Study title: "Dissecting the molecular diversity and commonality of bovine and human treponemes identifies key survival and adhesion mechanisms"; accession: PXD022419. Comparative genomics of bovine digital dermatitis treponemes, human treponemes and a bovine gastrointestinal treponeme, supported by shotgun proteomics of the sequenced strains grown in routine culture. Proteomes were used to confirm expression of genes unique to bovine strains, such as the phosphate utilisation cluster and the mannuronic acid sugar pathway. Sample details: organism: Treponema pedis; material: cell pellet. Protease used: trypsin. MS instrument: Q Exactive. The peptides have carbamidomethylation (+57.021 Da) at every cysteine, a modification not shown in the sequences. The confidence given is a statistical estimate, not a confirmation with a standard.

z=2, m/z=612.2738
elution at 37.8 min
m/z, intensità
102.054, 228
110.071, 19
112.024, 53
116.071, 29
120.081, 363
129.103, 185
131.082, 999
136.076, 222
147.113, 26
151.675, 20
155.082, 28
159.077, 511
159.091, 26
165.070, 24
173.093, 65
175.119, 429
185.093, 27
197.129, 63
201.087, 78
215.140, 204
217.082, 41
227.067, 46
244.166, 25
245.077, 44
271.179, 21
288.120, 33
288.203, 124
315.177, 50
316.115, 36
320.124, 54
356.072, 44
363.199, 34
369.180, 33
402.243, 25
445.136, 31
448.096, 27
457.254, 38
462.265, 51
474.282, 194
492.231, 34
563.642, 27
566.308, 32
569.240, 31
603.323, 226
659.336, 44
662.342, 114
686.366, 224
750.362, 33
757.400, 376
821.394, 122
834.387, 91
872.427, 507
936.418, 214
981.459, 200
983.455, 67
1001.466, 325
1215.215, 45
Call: SAEDAM(ox)EWIR [firm, 99%]
Modified residues: oxidation on M6; Elemental formula: C51H78N14O19S; Calculated mass: 1222.5288 Da; Matched intensity: 68%; Backbone bonds with an ion: 8 of 9; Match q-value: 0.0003; From protein: (Fe-S)-binding protein (TPE_1245, S5ZU81); Protein positions: 84-93; Observed mass: 1222.533 Da; Order taken from the database: S1-A2
Assigned peaks: {"102.054": "immonium E", "131.082": "a2", "159.077": "b2", "159.091": "immonium W", "173.093": "AE-CO internal", "175.119": "y1", "201.087": "AE internal", "217.082": "ED-CO internal", "227.067": "ED-H2O internal", "245.077": "ED internal", "271.179": "y2-NH3", "288.120": "b3", "288.203": "y2", "316.115": "AED internal", "457.254": "y3-NH3", "474.282": "y3", "603.323": "y4", "686.366": "y5-CH4SO", "750.362": "y5", "757.400": "y6-CH4SO", "821.394": "y6", "872.427": "y7-CH4SO", "936.418": "y7", "1001.466": "y8-CH4SO"}